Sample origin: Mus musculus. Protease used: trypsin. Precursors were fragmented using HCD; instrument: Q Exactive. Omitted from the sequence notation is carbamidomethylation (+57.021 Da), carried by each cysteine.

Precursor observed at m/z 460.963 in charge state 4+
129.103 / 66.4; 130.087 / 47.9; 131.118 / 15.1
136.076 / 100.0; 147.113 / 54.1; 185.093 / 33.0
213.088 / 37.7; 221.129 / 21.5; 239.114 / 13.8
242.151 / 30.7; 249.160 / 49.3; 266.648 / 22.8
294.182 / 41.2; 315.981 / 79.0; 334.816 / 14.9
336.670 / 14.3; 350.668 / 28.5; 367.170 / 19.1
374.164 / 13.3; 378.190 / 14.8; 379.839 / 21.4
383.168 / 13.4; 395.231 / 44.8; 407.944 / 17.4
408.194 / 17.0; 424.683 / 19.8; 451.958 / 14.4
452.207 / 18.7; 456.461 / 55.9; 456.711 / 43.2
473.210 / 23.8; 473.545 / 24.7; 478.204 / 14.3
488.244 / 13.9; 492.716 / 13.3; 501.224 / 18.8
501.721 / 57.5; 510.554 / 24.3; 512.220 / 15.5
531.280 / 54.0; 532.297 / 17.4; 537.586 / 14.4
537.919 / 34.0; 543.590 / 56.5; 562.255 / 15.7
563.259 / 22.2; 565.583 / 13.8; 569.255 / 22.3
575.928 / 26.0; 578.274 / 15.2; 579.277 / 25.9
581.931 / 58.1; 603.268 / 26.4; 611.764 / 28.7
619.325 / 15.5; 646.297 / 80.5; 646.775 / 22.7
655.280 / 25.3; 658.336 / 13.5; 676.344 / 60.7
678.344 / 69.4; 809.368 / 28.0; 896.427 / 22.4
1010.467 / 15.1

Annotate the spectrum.
y1 +K at 147.11; y2 +F at 294.18; y3 +T at 395.23; y4++ +H at 266.65; y5 +S at 619.33; y6 +G at 676.34; y8 +GY at 896.43; y9 +N at 1010.47; y14+++ at 543.59; y14++++ at 407.94; y15+++ +D at 581.93; b2 +PD at 213.09; b6++ at 350.67; b8++ +MN at 473.21; b9++ +G at 501.72; b9+++ at 334.82; b11++ +YG at 611.76; b12++ +S at 655.28; b15+++ +HTF at 565.58; y1-H2O at 129.10; y1-NH3 at 130.09; y6-H2O at 658.34; y10-H2O++ at 562.26; b9-H2O++ at 492.72; a2 at 185.09; precursor-H2O++++ at 456.46; precursor-NH3++++ at 456.71; int HT at 239.11; int GSHT at 383.17; imm. Y at 136.08; y14++++ isotope at 408.19

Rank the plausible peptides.
PDGHRHMNGYGSHTFK
Est. probability: 99%